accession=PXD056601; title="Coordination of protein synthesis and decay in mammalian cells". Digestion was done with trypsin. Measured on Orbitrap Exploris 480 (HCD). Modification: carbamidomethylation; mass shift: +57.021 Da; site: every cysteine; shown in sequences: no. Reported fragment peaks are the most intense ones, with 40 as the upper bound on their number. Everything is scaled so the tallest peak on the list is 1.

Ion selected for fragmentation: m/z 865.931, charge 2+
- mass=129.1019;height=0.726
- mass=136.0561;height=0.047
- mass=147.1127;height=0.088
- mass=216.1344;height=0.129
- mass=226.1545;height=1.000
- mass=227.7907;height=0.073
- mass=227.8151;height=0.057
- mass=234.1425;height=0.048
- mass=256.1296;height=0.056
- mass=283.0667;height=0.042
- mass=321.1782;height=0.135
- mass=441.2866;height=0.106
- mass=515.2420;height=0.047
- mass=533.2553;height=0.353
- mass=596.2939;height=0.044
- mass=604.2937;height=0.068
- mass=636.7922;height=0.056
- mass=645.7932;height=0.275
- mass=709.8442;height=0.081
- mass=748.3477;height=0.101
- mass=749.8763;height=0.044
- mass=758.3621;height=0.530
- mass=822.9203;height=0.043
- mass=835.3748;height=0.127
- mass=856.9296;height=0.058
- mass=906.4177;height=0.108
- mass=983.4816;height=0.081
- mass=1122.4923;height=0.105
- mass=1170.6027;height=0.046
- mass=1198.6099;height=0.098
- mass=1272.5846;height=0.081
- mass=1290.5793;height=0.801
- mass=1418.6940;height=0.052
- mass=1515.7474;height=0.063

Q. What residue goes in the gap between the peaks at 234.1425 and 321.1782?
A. Between the peaks lies a gap of 87.0357, matching serine (S), for which the residue mass is 87.0320.

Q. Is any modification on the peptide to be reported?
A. No modification to report.

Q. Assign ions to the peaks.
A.
147.1127 y1+ +K
234.1425 y2+ +S
321.1782 y3+ +S
533.2553 y5+ +PD
604.2937 y6+ +A
748.3477 y8+ +GS
835.3748 y9+ +S
906.4177 y10+ +A
1122.4923 y12+ +SE
1290.5793 y14+ +PA
645.7932 y14++
1418.6940 y15+ +K
709.8442 y15++
1515.7474 y16+ +P
758.3621 y16++
216.1344 b2+ +SK
441.2866 b4+ +PK
1198.6099 b13+
129.1019 y1-H2O+
515.2420 y5-H2O+
1272.5846 y14-H2O+
636.7922 y14-H2O++
856.9296 parent-H2O++
226.1545 internal KP
256.1296 internal PAS

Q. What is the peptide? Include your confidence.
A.
- SKPKPASEASGSAPDSSK	0.99

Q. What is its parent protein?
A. Spermatogenesis-associated serine-rich protein 2 (Spats2, Q8K1N4), residues 94 to 111.

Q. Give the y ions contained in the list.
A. y1, y2, y3, y5, y6, y8, y9, y10, y12, y14, y15 and y16.

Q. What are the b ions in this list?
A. b2, b4 and b13.